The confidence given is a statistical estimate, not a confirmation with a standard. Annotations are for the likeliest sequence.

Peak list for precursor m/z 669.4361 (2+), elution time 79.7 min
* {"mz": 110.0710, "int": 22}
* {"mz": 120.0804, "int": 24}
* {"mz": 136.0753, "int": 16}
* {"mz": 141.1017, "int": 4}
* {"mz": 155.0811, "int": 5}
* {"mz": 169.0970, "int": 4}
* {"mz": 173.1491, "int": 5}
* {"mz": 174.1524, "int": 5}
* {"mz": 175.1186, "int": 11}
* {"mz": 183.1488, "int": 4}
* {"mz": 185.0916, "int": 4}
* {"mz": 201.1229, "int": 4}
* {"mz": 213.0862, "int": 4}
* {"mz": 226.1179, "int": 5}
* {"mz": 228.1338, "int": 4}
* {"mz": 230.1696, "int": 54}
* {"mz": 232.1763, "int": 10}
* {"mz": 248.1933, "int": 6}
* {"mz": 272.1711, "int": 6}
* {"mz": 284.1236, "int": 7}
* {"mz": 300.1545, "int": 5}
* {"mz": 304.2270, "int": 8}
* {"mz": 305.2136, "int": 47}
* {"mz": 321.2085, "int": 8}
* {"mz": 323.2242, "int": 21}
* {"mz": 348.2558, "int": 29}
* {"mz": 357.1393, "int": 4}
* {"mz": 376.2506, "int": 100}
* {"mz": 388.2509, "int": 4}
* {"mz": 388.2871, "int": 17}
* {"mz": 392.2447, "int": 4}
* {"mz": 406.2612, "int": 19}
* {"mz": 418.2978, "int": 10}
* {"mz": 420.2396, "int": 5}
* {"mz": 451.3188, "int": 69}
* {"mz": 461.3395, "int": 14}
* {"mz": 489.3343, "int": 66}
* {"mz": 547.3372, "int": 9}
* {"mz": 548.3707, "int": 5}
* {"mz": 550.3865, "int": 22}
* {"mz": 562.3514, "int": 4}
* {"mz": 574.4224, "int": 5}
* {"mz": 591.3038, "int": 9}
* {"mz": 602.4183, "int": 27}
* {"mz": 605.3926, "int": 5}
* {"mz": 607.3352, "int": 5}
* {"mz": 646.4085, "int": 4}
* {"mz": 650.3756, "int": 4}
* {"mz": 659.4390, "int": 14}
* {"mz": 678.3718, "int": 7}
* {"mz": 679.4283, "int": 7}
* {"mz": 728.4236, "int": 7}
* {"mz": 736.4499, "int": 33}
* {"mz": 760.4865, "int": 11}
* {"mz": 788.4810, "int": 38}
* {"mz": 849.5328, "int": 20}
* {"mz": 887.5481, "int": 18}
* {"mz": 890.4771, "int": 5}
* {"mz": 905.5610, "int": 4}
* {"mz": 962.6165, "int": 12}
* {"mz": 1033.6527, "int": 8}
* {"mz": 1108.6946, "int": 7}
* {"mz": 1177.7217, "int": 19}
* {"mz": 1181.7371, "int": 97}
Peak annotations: 300.1545 is internal LGE, 305.2136 is intact tag, 348.2558 is a1, 376.2506 is b1, 451.3188 is y1, 461.3395 is a2, 489.3343 is b2, 550.3865 is y2, 574.4224 is a3, 602.4183 is b3, 659.4390 is b4, 679.4283 is y3, 736.4499 is y4, 760.4865 is a5, 788.4810 is b5, 849.5328 is y5, 887.5481 is b6, 962.6165 is y6
Match: (+304.21)-AILGEVK(+304.21)
How sure: secure, 99%
Modified residues: a TMTpro tag on the N-terminus and a TMTpro tag on K7 | Calculated mass: 1336.8575 Da | Precursor mass error: +0.1 ppm | Intensity explained: 52% | Cleavages seen: 6 of 6 | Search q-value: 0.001 | From protein: Elongation factor 1-gamma (Eef1g, Q9D8N0) | Observed mass: 1336.858 Da

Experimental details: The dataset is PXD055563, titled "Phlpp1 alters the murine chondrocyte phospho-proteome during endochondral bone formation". Organism of origin: Mus musculus. Conditions of this sample: material: chondrocytes; extract: total protein (unenriched); fraction: 11. The digestion used trypsin. Instrument = Orbitrap Fusion Lumos.